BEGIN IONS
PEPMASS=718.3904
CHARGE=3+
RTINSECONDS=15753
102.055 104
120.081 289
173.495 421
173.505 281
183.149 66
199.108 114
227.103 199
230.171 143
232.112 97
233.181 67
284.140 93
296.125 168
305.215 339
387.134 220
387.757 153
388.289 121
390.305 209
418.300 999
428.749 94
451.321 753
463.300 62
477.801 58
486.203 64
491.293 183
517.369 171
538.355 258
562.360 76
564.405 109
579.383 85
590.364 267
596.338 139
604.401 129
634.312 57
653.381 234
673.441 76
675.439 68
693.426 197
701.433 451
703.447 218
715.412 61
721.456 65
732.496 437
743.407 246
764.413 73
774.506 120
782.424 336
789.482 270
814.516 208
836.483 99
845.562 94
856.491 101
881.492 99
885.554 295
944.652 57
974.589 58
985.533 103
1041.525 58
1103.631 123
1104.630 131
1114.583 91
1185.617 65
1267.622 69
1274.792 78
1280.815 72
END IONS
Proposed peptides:
* (tmtpro)-YQFLEEAFQNQK(tmtpro) [fairly confident]
PTMs: a TMTpro tag on the N-terminus and a TMTpro tag on K12; Formula: C87[13C]14H151N19[15N]4O28; Monoisotopic mass: 2152.1450 Da; Mass error: +2.0 ppm; Cleavages seen: 9 of 11; Neutral mass: 2152.149 Da; Order taken from the database: Y1-Q2, F8-Q9
What each peak is: 102.06 (imm(E)); 120.08 (imm(F)); 305.22 (cleaved tag); 451.32 (y1); 562.36 (y2-NH3); 579.38 (y2); 596.34 (b2); 693.43 (y3); 715.41 (a3); 743.41 (b3); 856.49 (b4); 985.53 (b5); 1114.58 (b6); 1185.62 (b7)
Likely co-fragmented peptide: (tmtpro)-IPWIAPEC(cam)VEDSK(tmtpro) (3+), giving 538.36 (y2); 653.38 (y3); 701.43 (b3); 782.42 (y4); 814.52 (b4); 881.49 (y5); 885.55 (b5); 1041.53 (y6); 1267.62 (y8)

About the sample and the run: The sample was obtained from Mus musculus. Protein cleavage by trypsin. These are HCD spectra acquired on Orbitrap Fusion.